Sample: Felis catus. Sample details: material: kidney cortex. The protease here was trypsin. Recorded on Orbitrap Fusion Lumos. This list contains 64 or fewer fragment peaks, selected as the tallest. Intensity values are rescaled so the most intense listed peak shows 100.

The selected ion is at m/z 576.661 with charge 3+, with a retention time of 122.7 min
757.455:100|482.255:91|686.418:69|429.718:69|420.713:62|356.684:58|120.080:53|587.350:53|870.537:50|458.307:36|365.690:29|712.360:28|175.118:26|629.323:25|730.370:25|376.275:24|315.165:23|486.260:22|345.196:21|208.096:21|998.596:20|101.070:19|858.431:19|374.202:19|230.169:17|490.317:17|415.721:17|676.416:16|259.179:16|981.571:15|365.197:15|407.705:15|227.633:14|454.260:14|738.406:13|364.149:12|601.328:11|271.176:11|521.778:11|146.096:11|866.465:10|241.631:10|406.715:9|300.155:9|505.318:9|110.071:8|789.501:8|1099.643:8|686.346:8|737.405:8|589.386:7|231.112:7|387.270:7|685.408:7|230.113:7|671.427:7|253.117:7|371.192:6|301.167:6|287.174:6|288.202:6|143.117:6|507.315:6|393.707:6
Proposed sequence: [TMT6plex]-DHFTQLAVEAVLR
Confidence: 99%
Chemical formula: C75[13C]4H127N20[15N]O22
Theoretical neutral mass: 1726.9569 Da
Intensity explained: 76%
Bonds covered: 12 of 12
Protein: T-complex protein 1 subunit beta (CCT2, A0ABI7WXP9)
Protein positions: 177-189
Neutral mass: 1726.961 Da
Order not fixed by the main ion series: none
Identified fragments: [(101.070, "imm. Q"), (110.071, "imm. H"), (120.080, "imm. F"), (175.118, "y1"), (230.113, "int(TQ)"), (230.169, "intact tag"), (241.631, "b2++"), (271.176, "y2-NH3"), (288.202, "y2"), (300.155, "int(AVE)"), (315.165, "b3++"), (345.196, "b1"), (356.684, "b4-H2O++"), (365.690, "b4++"), (371.192, "int(AVEA)"), (387.270, "y3"), (420.713, "b5-H2O++"), (429.718, "b5++"), (454.260, "a2"), (458.307, "y4"), (482.255, "b2"), (486.260, "b6++"), (521.778, "b7++"), (587.350, "y5"), (601.328, "a3"), (629.323, "b3"), (686.418, "y6"), (712.360, "b4-H2O"), (730.370, "b4"), (757.455, "y7"), (858.431, "b5"), (870.537, "y8"), (981.571, "y9-NH3"), (998.596, "y9"), (1099.643, "y10")]